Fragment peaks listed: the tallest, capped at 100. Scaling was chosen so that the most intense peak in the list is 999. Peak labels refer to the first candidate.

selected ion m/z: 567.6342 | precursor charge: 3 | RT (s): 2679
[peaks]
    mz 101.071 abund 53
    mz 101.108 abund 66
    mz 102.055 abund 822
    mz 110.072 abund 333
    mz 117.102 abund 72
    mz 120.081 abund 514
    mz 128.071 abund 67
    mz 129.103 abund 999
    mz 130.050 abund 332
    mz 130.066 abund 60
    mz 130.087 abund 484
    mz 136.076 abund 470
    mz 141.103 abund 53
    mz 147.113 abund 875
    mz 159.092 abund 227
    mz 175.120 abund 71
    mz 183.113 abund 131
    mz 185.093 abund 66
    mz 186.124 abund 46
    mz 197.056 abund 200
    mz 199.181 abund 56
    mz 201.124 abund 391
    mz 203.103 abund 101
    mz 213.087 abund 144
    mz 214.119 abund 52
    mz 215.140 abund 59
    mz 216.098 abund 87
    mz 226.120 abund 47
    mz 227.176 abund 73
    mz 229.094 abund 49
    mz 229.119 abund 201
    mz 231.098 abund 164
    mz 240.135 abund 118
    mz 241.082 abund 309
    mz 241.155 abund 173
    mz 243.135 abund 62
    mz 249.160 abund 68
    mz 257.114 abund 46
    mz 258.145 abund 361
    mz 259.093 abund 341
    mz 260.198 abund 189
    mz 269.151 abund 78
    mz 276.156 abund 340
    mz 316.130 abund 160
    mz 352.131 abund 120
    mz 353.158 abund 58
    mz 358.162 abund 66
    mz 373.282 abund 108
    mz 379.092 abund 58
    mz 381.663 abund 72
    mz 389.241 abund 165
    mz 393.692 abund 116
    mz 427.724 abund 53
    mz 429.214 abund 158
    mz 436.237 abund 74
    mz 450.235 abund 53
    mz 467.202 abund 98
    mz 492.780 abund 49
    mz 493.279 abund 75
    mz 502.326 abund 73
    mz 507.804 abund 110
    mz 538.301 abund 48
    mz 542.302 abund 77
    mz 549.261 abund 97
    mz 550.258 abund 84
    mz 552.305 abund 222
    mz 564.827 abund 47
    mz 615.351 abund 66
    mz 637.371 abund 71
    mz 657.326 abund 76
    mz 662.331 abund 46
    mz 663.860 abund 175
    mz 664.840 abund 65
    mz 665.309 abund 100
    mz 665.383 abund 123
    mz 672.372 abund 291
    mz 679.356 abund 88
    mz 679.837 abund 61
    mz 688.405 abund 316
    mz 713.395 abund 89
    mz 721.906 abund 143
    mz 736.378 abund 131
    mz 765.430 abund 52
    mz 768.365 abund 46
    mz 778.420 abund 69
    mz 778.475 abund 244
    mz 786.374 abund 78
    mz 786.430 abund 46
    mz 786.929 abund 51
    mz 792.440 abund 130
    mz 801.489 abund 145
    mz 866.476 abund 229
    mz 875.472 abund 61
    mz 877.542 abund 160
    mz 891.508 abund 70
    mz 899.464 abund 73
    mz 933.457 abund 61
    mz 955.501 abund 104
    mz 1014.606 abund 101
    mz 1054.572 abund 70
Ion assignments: {"imm(K)": 101.108, "a1": 102.055, "imm(H)": 110.072, "y1-H2O": 129.103, "b1": 130.050, "y1-NH3": 130.087, "imm(Y)": 136.076, "y1": 147.113, "int(VN-CO)": 186.124, "int(LI-CO)": 199.181, "int(EV-CO)": 201.124, "int(VN)": 214.119, "int(IE-CO)": 215.140, "int(NT)": 216.098, "int(LI)": 227.176, "int(EV)": 229.119, "a2": 231.098, "b2-H2O": 241.082, "int(IE)": 243.135, "y2-H2O": 258.145, "b2": 259.093, "y2": 276.156, "int(TNH)": 353.158, "b3": 358.162, "y3": 389.241, "int(NTNH)": 467.202, "y8++": 507.804, "y4": 552.305, "y9++": 564.827, "y10++": 615.351, "y11-NH3++": 663.860, "y5": 665.383, "y11++": 672.372, "y12-NH3++": 713.395, "y12++": 721.906, "y6": 778.475, "y13++": 786.430, "y13++ isotope": 786.929, "y7": 877.542, "y8": 1014.606}
Top candidate: (fo)-TEVNTNHVLIYIEK (prob. 80%) or T(fo)EVNTNHVLIYIEK (prob. 5%)
Protein match: Pregnancy zone protein (Pzp, Q61838)
Protein positions: 1427-1440
Taxon: Mus musculus
Observed mass: 1699.881 Da

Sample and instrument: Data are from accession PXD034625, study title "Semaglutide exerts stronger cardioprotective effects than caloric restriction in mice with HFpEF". The biological source of the sample is Mus musculus. Digestion of the proteins employed trypsin. How were the ions fragmented? By HCD.